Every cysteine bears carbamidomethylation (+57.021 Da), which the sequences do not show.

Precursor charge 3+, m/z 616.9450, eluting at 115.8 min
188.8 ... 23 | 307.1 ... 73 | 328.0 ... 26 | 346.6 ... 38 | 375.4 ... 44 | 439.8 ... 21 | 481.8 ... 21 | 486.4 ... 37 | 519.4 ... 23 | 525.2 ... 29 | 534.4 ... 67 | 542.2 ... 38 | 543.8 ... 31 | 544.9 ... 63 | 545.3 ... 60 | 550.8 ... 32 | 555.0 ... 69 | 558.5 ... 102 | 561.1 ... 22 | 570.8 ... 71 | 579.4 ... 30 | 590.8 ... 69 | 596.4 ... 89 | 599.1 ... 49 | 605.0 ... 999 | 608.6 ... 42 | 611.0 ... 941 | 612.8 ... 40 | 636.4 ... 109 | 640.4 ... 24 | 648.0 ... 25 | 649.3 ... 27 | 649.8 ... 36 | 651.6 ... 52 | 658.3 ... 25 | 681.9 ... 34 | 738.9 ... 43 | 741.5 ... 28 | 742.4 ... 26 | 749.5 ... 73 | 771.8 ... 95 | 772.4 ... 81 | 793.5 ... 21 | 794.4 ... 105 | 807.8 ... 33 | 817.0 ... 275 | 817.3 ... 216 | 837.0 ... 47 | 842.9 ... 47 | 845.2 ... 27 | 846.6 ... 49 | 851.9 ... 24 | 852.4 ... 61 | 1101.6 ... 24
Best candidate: DTPTYYMVEGSANICK
Reliability: 99%
Other possibilities: n/a
Mods: only the fixed ones
Theoretical neutral mass: 1847.8070 Da
Error: +3.3 ppm
Share of listed intensity explained: 61%
Cleavages seen: 10 of 15
From protein: Acyl-CoA dehydrogenase (acdB, A0A5K7ZGC2)
Protein positions: 357-372
Precursor neutral mass: 1847.813 Da
Residues whose order the peaks leave open: D1-T2, P3-Y5, M7-V8, N13-I14
Fragment assignments: 307.1: y2, 439.8: y8 2+, 486.4: b8 2+, 534.4: y4, 550.8: b9 2+, 555.0: y10 2+, 579.4: b10 2+, 605.0: y5, 611.0: parent-H2O 3+, 636.4: y11 2+, 658.3: b12 2+, 741.5: b6, 749.5: y7, 771.8: b14 2+, 817.0: y14 2+, 851.9: b15 2+

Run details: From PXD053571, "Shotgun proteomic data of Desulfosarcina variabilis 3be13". organism=Desulfosarcina variabilis str. Montpellier. Conditions of this sample: strain: 3be13; material: cell pellet. The protease used was trypsin. The instrument in this experiment was Bruker Daltonics amaZon series. Expect fragment mass errors of up to 0.5 m/z.